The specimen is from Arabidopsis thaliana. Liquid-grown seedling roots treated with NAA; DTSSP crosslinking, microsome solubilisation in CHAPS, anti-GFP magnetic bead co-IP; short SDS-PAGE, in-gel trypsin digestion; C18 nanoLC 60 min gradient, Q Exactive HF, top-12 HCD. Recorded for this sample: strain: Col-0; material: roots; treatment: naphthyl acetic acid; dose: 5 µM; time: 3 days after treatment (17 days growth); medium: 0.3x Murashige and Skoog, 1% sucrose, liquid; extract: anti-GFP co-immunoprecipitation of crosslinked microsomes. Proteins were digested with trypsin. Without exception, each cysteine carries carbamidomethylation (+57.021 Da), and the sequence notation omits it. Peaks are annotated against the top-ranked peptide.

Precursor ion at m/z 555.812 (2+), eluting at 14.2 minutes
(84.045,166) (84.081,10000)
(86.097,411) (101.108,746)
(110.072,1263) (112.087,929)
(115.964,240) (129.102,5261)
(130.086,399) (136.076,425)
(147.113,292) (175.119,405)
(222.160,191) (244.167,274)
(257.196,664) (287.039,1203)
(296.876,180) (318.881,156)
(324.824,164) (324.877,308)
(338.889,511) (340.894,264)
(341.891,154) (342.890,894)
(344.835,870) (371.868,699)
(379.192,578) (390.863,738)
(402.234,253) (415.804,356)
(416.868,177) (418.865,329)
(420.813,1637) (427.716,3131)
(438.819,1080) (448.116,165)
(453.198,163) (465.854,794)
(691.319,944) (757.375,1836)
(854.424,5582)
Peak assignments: y1 +K at 147.113 | y2 +P at 244.167 | y4 +TG at 402.234 | y7 +PEE at 757.375 | y7++ at 379.192 | y8 +P at 854.424 | y8++ at 427.716 | b2 +KK at 257.196 | y1-H2O at 129.102 | y1-NH3 at 130.086 | a1 at 101.108 | internal-PPEE at 453.198 | immonium E-H2O at 84.045 | immonium K-NH3 at 84.081
Best match: KKPPEETGPK
Posterior probability: 0.98
Close rivals: -
Mods: none
Molecular formula: C49H83N13O16
Theoretical neutral mass: 1109.6081 Da
Bond coverage: 5 of 9
Neutral mass: 1109.609 Da
Order taken from the database: P4-E6, T7-G8